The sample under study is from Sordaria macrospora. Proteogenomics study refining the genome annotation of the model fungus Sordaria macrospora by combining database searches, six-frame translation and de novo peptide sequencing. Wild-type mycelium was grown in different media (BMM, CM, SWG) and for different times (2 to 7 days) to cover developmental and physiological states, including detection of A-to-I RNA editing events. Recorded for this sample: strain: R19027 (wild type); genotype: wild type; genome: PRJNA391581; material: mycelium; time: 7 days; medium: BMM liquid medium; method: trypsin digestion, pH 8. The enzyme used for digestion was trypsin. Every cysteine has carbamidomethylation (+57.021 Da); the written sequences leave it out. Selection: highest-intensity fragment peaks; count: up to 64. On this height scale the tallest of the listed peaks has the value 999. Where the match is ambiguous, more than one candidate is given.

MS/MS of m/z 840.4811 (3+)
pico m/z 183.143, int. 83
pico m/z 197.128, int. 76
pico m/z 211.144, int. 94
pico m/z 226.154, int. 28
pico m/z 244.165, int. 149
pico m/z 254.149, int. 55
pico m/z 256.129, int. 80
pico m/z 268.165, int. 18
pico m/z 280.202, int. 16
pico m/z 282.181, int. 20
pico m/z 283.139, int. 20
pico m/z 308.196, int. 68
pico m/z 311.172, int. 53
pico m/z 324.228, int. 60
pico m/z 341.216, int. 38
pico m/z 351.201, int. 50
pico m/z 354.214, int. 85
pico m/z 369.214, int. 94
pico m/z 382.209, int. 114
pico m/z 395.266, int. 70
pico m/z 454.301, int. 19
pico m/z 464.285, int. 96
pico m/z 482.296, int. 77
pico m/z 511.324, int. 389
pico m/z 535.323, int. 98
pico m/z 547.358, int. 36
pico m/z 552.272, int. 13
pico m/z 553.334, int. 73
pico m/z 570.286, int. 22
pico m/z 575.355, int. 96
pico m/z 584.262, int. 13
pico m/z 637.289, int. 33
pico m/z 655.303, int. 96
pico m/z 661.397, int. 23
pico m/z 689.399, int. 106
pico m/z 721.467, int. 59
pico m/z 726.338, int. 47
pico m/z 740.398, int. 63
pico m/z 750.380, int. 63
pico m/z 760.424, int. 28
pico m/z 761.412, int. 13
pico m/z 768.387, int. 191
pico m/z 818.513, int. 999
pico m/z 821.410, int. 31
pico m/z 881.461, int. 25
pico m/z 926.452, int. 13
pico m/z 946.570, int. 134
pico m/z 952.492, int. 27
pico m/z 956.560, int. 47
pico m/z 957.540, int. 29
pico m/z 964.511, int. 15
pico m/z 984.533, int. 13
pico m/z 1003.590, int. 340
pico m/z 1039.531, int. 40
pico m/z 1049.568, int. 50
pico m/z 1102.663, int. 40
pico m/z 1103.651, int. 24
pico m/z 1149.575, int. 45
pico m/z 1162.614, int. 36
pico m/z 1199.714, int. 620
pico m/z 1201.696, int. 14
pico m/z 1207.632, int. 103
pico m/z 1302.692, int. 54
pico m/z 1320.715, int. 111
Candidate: SAPIIAPTSGSGPALPVGGAPPIPGLPK - 0.99
Modified residues: none
Formula: C116H191N29O33
Theoretical neutral mass: 2518.4159 Da
Error: +2.2 ppm
Backbone bonds with an ion: 14 of 27
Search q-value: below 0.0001
Protein: WH2 domain-containing protein (SMACR_02821, A0A8S9A016)
Position in protein: 62-89
Order taken from the database: S1-P3, P7-G12, P13-A14, G19-A20, P22-I23, P24-L26, P27-K28
Ions assigned:
pico m/z 183.143, int. 83 (?)
pico m/z 197.128, int. 76 (internal PV)
pico m/z 211.144, int. 94 (internal PI)
pico m/z 226.154, int. 28 (y2-H2O)
pico m/z 244.165, int. 149 (y2)
pico m/z 254.149, int. 55 (internal PVG)
pico m/z 256.129, int. 80 (b3)
pico m/z 268.165, int. 18 (internal IPG)
pico m/z 280.202, int. 16 (?)
pico m/z 282.181, int. 20 (internal API)
pico m/z 283.139, int. 20 (internal GGAP)
pico m/z 308.196, int. 68 (internal PPI)
pico m/z 311.172, int. 53 (internal PVGG)
pico m/z 324.228, int. 60 (internal PII)
pico m/z 341.216, int. 38 (a4)
pico m/z 351.201, int. 50 (b4-H2O)
pico m/z 354.214, int. 85 (?)
pico m/z 369.214, int. 94 (b4)
pico m/z 382.209, int. 114 (internal PVGGA)
pico m/z 395.266, int. 70 (internal APII)
pico m/z 454.301, int. 19 (a5)
pico m/z 464.285, int. 96 (b5-H2O)
pico m/z 482.296, int. 77 (b5)
pico m/z 511.324, int. 389 (y5)
pico m/z 535.323, int. 98 (b6-H2O)
pico m/z 547.358, int. 36 (?)
pico m/z 552.272, int. 13 (?)
pico m/z 553.334, int. 73 (b6)
pico m/z 570.286, int. 22 (?)
pico m/z 575.355, int. 96 (internal PPIPGL)
pico m/z 584.262, int. 13 (?)
pico m/z 637.289, int. 33 (?)
pico m/z 655.303, int. 96 (?)
pico m/z 661.397, int. 23 (?)
pico m/z 689.399, int. 106 (?)
pico m/z 721.467, int. 59 (y7)
pico m/z 726.338, int. 47 (?)
pico m/z 740.398, int. 63 (?)
pico m/z 750.380, int. 63 (?)
pico m/z 760.424, int. 28 (?)
pico m/z 761.412, int. 13 (?)
pico m/z 768.387, int. 191 (?)
pico m/z 818.513, int. 999 (y8)
pico m/z 821.410, int. 31 (?)
pico m/z 881.461, int. 25 (?)
pico m/z 926.452, int. 13 (?)
pico m/z 946.570, int. 134 (y10)
pico m/z 952.492, int. 27 (?)
pico m/z 956.560, int. 47 (?)
pico m/z 957.540, int. 29 (?)
pico m/z 964.511, int. 15 (b11-H2O)
pico m/z 984.533, int. 13 (?)
pico m/z 1003.590, int. 340 (y11)
pico m/z 1039.531, int. 40 (b12)
pico m/z 1049.568, int. 50 (?)
pico m/z 1102.663, int. 40 (y12)
pico m/z 1103.651, int. 24 (?)
pico m/z 1149.575, int. 45 (?)
pico m/z 1162.614, int. 36 (?)
pico m/z 1199.714, int. 620 (y13)
pico m/z 1201.696, int. 14 (?)
pico m/z 1207.632, int. 103 (b14)
pico m/z 1302.692, int. 54 (?)
pico m/z 1320.715, int. 111 (b15)